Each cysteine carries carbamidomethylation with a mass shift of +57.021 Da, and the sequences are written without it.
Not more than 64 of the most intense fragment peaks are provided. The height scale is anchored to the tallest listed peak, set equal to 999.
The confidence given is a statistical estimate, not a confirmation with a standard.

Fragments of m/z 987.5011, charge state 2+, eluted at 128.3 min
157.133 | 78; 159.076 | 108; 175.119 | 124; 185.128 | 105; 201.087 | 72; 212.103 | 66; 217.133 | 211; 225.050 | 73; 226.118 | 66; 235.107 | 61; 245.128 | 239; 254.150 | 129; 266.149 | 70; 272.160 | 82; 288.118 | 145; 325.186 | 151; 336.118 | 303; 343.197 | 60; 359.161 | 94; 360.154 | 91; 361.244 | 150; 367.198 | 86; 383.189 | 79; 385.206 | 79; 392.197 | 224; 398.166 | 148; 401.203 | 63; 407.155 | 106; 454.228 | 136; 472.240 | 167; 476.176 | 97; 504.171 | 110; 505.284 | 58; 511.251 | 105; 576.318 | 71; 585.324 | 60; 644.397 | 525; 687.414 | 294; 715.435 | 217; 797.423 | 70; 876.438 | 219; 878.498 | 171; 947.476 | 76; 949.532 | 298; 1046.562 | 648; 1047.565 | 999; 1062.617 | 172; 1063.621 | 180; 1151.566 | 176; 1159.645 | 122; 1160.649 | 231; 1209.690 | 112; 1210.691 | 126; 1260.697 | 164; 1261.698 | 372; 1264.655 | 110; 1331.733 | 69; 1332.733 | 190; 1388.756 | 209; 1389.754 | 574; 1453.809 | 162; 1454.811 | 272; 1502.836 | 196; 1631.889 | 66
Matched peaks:
644.397 y6
336.118 b3
949.532 y9
1454.811 y13 iso1
392.197 int PFF
715.435 y7
1063.621 y10 iso1
1062.617 y10
878.498 y8
1453.809 y13
361.244 y3
1210.691 y11 iso1
1209.690 y11
504.171 b5-NH3
407.155 b4
385.206 int PSVT
576.318 int PFFIA
505.284 int PFFI
Interpretation: DGYANPFFIAYAPSVTLK (99%)
Molecular formula: C95H136N20O26 | Error: -2.9 ppm | Share of listed intensity explained: 30% | Bonds covered: 10 of 17 | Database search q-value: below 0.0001 | Measured neutral mass: 1972.988 Da | Order not shown by the fragments: D1-Y3, P6-F7, P13-V15, T16-K18
Probable second peptide in the scan: ALSAELGATLPFDSLAQLR (2+), giving y1 175.119, b2 185.128, b3 272.160, b4 343.197, b5 472.240, b6 585.324, y6 687.414, y9 1046.562, y10 1159.645, y11 1260.697, y12 1331.733, y13 1388.756

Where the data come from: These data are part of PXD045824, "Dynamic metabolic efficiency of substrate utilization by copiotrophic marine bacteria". The study covers Alteromonas macleodii and Ruegeria pomeroyi DSS-3. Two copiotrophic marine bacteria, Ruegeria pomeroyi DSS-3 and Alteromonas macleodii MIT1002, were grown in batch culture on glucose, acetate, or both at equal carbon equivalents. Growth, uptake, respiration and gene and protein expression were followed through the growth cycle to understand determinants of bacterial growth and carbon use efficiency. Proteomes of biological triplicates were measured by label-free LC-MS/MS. Experimental condition: strain: DSS-3; material: cells; medium: glucose + acetate. Digestion of the proteins employed trypsin. MS instrument: Orbitrap Fusion.